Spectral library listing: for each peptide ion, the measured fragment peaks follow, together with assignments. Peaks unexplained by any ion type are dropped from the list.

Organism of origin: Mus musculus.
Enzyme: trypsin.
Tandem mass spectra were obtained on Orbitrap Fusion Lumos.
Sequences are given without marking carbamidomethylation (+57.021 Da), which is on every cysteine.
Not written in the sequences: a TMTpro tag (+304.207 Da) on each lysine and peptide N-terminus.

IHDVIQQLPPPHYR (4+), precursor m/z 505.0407
101.071 (int. 22) = imm. Q, 110.072 (int. 30) = imm. H, 136.077 (int. 3) = imm. Y, 175.120 (int. 7) = y1, 235.120 (int. 9) = int PH
238.123 (int. 3) = y3++, 242.151 (int. 5) = int IQ, 257.128 (int. 5) = int QQ, 278.184 (int. 14) = b2++, 286.652 (int. 4) = y4++
305.216 (int. 8) = whole tag, 335.179 (int. 13) = y5++, 335.698 (int. 100) = b3++, 383.704 (int. 5) = y6++, 385.232 (int. 74) = b4++
390.305 (int. 4) = a1, 418.301 (int. 16) = b1, 441.774 (int. 22) = b5++, 475.248 (int. 4) = y3, 555.271 (int. 5) = y4-NH3
555.364 (int. 4) = b2, 569.835 (int. 5) = b7++, 572.296 (int. 27) = y4, 669.349 (int. 32) = y5, 670.380 (int. 24) = b3
749.375 (int. 4) = y6-NH3, 766.403 (int. 42) = y6, 769.458 (int. 14) = b4, 882.544 (int. 12) = b5, 1010.597 (int. 3) = b6
Certainty: near certain, 99%

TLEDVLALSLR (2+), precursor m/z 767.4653
112.087 (int. 5) = imm. R-NH3, 158.093 (int. 9) = y1-NH3, 173.129 (int. 7) = int LS-CO, 175.120 (int. 45) = y1, 185.128 (int. 5) = int LA
201.124 (int. 7) = int LS, 272.161 (int. 6) = int ALS, 284.199 (int. 4) = int VLA, 288.204 (int. 5) = y2, 305.216 (int. 11) = whole tag
358.161 (int. 6) = int LED, 358.211 (int. 5) = y3-NH3, 375.240 (int. 7) = y3, 378.272 (int. 5) = a1, 399.225 (int. 5) = int DVLA
406.263 (int. 13) = b1, 519.349 (int. 9) = b2, 559.358 (int. 9) = y5, 648.393 (int. 9) = b3, 672.446 (int. 10) = y6
758.465 (int. 6) = parent-H2O++, 763.419 (int. 56) = b4, 771.513 (int. 100) = y7, 834.490 (int. 4) = a5, 862.487 (int. 48) = b5
869.519 (int. 6) = y8-NH3, 886.542 (int. 26) = y8, 975.573 (int. 22) = b6, 1015.579 (int. 11) = y9, 1046.604 (int. 12) = b7
1128.667 (int. 16) = y10, 1359.803 (int. 10) = b10
Certainty: near certain, 99%

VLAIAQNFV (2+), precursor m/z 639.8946
101.071 (int. 10) = imm. Q, 120.081 (int. 33) = imm. F, 157.135 (int. 2) = int LA-CO, 185.129 (int. 2) = int LA, 200.104 (int. 11) = int AQ
243.110 (int. 5) = int QN, 265.157 (int. 5) = y2, 305.216 (int. 6) = whole tag, 314.147 (int. 2) = int AQN, 376.290 (int. 8) = a1
404.285 (int. 25) = b1, 489.246 (int. 1) = y4-H2O, 489.374 (int. 1) = a2, 517.369 (int. 31) = b2, 560.408 (int. 4) = a3
588.406 (int. 100) = b3, 673.494 (int. 5) = a4, 701.491 (int. 46) = b4, 772.530 (int. 20) = b5, 900.584 (int. 3) = b6
Certainty: near certain, 99%

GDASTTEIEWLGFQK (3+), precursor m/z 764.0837
102.056 (int. 17) = imm. E, 120.082 (int. 30) = imm. F, 159.092 (int. 100) = imm. W, 305.217 (int. 17) = whole tag, 451.324 (int. 50) = y1
477.269 (int. 18) = b2, 548.304 (int. 18) = b3, 562.358 (int. 11) = y2-NH3, 579.383 (int. 27) = y2, 635.332 (int. 19) = b4
726.451 (int. 19) = y3, 736.387 (int. 24) = b5, 783.474 (int. 46) = y4, 819.419 (int. 15) = b6-H2O, 837.426 (int. 9) = b6
896.565 (int. 9) = y5, 966.473 (int. 62) = b7, 1079.572 (int. 15) = b8, 1208.611 (int. 28) = b9
Certainty: near certain, 99%

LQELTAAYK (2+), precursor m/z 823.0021
136.076 (int. 10) = imm. Y, 305.216 (int. 86) = whole tag, 390.306 (int. 54) = a1, 418.299 (int. 100) = b1, 451.322 (int. 57) = y1
546.362 (int. 70) = b2, 614.387 (int. 15) = y2, 675.403 (int. 30) = b3, 685.416 (int. 18) = y3, 788.487 (int. 18) = b4
857.510 (int. 10) = y5, 889.543 (int. 16) = b5, 960.581 (int. 13) = b6, 1031.623 (int. 11) = b7
Certainty: near certain, 99%

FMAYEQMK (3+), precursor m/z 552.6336
101.071 (int. 12) = imm. Q, 102.055 (int. 23) = imm. E, 104.053 (int. 15) = imm. M, 120.081 (int. 1) = imm. F, 136.076 (int. 100) = imm. Y
207.114 (int. 5) = int AY-CO, 235.111 (int. 1) = int AY, 265.120 (int. 4) = int YE-CO, 293.116 (int. 5) = int YE, 305.217 (int. 15) = whole tag
424.289 (int. 9) = a1, 451.323 (int. 63) = y1, 452.281 (int. 37) = b1, 555.331 (int. 9) = a2, 582.363 (int. 29) = y2
583.326 (int. 55) = b2, 626.370 (int. 13) = a3, 654.363 (int. 84) = b3, 692.408 (int. 2) = y3-H2O, 693.399 (int. 11) = y3-NH3
710.423 (int. 8) = y3, 789.432 (int. 11) = a4, 817.428 (int. 19) = b4, 821.460 (int. 2) = y4-H2O, 839.459 (int. 2) = y4
918.481 (int. 2) = a5, 946.471 (int. 8) = b5
Certainty: near certain, 99%